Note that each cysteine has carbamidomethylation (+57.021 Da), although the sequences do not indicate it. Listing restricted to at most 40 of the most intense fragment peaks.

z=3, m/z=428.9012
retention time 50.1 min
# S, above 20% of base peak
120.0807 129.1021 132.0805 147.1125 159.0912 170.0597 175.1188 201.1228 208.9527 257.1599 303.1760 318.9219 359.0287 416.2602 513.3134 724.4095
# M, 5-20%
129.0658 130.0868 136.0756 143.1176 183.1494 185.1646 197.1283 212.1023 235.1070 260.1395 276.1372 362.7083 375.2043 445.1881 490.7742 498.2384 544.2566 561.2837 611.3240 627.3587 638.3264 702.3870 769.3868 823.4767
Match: WM(+15.99)KVPNPLQR
Confidence in the match: near certain, 99%
Mods: oxidation on M2; Formula: C58H93N17O14S; Mass error: +0.7 ppm; Share of listed intensity explained: 39%; Bond coverage: 7 of 9; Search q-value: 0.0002; Protein match: Chloride intracellular channel protein 1 (Clic1, A0A2B4T1K4); Protein positions: 228-237; Organism: Stylophora pistillata; Precursor neutral mass: 1283.682 Da; Residues the ladder does not order: W1-K3
Ions assigned: 175.12 [y1] | 303.18 [y2] | 416.26 [y3] | 513.31 [y4] | 257.16 [y4^2] | 627.36 [y5] | 724.41 [y6] | 362.71 [y6^2] | 823.48 [y7] | 561.28 [b4] | 445.19 [b3-NH3] | 544.26 [b4-NH3] | 375.20 [int M(+15.99)KV] | 159.09 [imm. W]

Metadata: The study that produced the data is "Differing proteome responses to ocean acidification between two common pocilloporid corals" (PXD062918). The sample material stems from Stylophora pistillata. Experimental condition: material: whole body tissue; treatment: seawater pCO2 ~940 ppm; time: 62 days; medium: seawater at 28 C; method: Q Exactive HF, label-free. The peptides result from digestion with trypsin. Tandem mass spectra were obtained by HCD.